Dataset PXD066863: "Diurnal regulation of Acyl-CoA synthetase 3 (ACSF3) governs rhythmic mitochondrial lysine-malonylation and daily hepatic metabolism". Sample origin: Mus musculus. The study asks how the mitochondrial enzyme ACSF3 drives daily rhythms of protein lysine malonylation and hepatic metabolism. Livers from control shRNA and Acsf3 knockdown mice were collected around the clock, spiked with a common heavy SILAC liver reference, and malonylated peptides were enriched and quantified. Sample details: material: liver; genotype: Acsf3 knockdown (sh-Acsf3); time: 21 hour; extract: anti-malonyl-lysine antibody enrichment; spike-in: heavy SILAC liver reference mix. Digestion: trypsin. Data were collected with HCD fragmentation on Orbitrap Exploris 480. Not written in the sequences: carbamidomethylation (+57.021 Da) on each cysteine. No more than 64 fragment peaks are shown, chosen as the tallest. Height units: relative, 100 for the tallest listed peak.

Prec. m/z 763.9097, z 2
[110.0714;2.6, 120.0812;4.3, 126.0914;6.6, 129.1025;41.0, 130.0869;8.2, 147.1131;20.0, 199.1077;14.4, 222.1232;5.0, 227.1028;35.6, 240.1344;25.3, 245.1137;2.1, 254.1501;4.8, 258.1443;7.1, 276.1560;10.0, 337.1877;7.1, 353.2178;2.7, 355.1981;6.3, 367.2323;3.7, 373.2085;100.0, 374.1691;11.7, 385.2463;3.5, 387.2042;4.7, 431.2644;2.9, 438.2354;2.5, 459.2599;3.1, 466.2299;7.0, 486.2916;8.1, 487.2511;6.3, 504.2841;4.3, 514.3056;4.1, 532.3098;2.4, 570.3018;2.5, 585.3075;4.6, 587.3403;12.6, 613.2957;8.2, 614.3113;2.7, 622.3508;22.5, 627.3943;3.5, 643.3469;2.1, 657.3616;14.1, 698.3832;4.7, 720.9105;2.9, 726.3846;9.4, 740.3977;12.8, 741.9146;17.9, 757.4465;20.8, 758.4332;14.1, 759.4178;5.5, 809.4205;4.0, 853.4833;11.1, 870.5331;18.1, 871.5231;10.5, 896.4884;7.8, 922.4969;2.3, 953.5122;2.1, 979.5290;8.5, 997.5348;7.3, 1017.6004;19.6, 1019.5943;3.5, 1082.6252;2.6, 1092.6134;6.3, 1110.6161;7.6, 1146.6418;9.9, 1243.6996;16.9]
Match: [Gln->pyro-Glu]-QKPEFLK[Malonyl]TIPEK (0.99)
Modified residues: cyclisation to pyroglutamate on the N-terminus and malonylation on K7; Elemental formula: C71H111N15O22; Calculated mass: 1525.8028 Da; Precursor error: +1.3 ppm; Share of listed intensity explained: 45%; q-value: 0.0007; Protein match: Glutathione S-transferase Mu 1 (Gstm1, P10649); Organism: Mus musculus; Measured neutral mass: 1525.805 Da
Ions assigned:
[110.0714;2.6 "?", 120.0812;4.3 "Imm-F", 126.0914;6.6 "?", 129.1025;41.0 "y1-H2O", 130.0869;8.2 "y1-NH3", 147.1131;20.0 "y1", 199.1077;14.4 "?", 222.1232;5.0 "b2-H2O", 227.1028;35.6 "?", 240.1344;25.3 "b2", 245.1137;2.1 "?", 254.1501;4.8 "?", 258.1443;7.1 "y2-H2O", 276.1560;10.0 "y2", 337.1877;7.1 "b3", 353.2178;2.7 "?", 355.1981;6.3 "y3-H2O", 367.2323;3.7 "?", 373.2085;100.0 "y3", 374.1691;11.7 "internal PEF", 385.2463;3.5 "?", 387.2042;4.7 "?", 431.2644;2.9 "?", 438.2354;2.5 "a4", 459.2599;3.1 "?", 466.2299;7.0 "b4", 486.2916;8.1 "y4", 487.2511;6.3 "?", 504.2841;4.3 "?", 514.3056;4.1 "?", 532.3098;2.4 "?", 570.3018;2.5 "?", 585.3075;4.6 "a5", 587.3403;12.6 "y5", 613.2957;8.2 "b5", 614.3113;2.7 "?", 622.3508;22.5 "?", 627.3943;3.5 "?", 643.3469;2.1 "?", 657.3616;14.1 "?", 698.3832;4.7 "a6", 720.9105;2.9 "?", 726.3846;9.4 "b6", 740.3977;12.8 "?", 741.9146;17.9 "?", 757.4465;20.8 "?", 758.4332;14.1 "?", 759.4178;5.5 "?", 809.4205;4.0 "?", 853.4833;11.1 "?", 870.5331;18.1 "?", 871.5231;10.5 "?", 896.4884;7.8 "?", 922.4969;2.3 "?", 953.5122;2.1 "?", 979.5290;8.5 "?", 997.5348;7.3 "?", 1017.6004;19.6 "?", 1019.5943;3.5 "?", 1082.6252;2.6 "?", 1092.6134;6.3 "?", 1110.6161;7.6 "?", 1146.6418;9.9 "?", 1243.6996;16.9 "?"]